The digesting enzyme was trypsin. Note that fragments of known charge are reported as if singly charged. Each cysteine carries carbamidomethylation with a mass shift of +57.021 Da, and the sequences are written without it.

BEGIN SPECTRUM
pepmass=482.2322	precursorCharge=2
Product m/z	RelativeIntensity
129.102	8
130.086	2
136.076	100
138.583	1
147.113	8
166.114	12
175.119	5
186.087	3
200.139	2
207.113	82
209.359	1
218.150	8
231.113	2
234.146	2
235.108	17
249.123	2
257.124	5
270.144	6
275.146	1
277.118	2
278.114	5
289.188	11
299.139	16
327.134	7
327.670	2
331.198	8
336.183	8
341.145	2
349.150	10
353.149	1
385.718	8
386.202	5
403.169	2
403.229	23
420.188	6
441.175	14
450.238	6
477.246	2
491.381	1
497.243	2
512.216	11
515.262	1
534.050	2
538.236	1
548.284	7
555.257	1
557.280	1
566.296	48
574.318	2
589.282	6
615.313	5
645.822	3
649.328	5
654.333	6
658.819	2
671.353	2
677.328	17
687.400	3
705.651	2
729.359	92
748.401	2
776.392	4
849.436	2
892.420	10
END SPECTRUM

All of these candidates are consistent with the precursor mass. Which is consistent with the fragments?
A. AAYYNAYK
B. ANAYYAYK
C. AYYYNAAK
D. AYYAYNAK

Candidate C.

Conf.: almost certain
Annotated peaks:
- y1-H2O, 129.10
- y1-NH3, 130.09
- immonium Y, 136.08
- y1, 147.11
- internal NA, 186.09
- y2-H2O, 200.14
- a2, 207.11
- y2, 218.15
- b2, 235.11
- internal NAA, 257.12
- internal YN, 278.11
- y3, 289.19
- internal YY-CO, 299.14
- internal YY, 327.13
- internal YNA, 349.15
- y4-NH3, 386.20
- y4, 403.23
- internal YNAA, 420.19
- internal YYN, 441.18
- internal YYNA, 512.22
- y5, 566.30
- y6, 729.36
- y7, 892.42